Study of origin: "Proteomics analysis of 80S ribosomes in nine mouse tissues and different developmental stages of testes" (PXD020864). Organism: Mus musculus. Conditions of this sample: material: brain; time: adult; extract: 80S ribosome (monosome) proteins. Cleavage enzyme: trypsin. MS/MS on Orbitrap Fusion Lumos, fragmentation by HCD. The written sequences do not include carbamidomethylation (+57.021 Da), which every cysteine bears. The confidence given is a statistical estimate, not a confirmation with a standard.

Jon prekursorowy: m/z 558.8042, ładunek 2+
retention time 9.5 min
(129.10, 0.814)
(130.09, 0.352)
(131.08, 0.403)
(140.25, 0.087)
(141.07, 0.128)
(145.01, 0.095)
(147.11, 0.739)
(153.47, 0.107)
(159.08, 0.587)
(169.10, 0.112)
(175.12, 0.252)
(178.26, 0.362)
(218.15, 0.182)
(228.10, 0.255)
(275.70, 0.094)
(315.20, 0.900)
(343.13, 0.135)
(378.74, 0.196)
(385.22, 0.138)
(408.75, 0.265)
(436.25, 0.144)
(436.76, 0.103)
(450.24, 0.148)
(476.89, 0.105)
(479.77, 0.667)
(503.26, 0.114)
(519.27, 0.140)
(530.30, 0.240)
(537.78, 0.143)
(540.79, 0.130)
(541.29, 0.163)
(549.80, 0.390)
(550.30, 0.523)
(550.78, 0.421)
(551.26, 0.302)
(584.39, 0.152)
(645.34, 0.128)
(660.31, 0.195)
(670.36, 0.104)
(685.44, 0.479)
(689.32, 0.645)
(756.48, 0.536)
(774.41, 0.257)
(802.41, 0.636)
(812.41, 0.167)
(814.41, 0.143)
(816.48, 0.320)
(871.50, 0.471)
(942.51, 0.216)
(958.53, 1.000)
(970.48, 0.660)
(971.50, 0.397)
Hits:
1. GTSN[Deamidated]ATRIPAK, confident, 99%
Molecular formula: C46H81N15O17; Theoretical neutral mass: 1115.5935 Da; Precursor error: +0.3 ppm; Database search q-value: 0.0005; Stretches of unproven order: none
Ions assigned: {"129.10": "y1-H2O", "130.09": "y1-NH3", "131.08": "a2", "141.07": "b2-H2O", "147.11": "y1", "159.08": "b2", "169.10": "int PA", "218.15": "y2", "228.10": "b3-H2O", "315.20": "y3", "343.13": "b4-H2O", "378.74": "y7++", "436.25": "y8++", "450.24": "b9++", "479.77": "y9++", "530.30": "y10++", "549.80": "prec-H2O++", "584.39": "y5", "685.44": "y6", "689.32": "b7", "756.48": "y7", "774.41": "a8", "802.41": "b8", "871.50": "y8", "942.51": "a10", "958.53": "y9", "970.48": "b10"}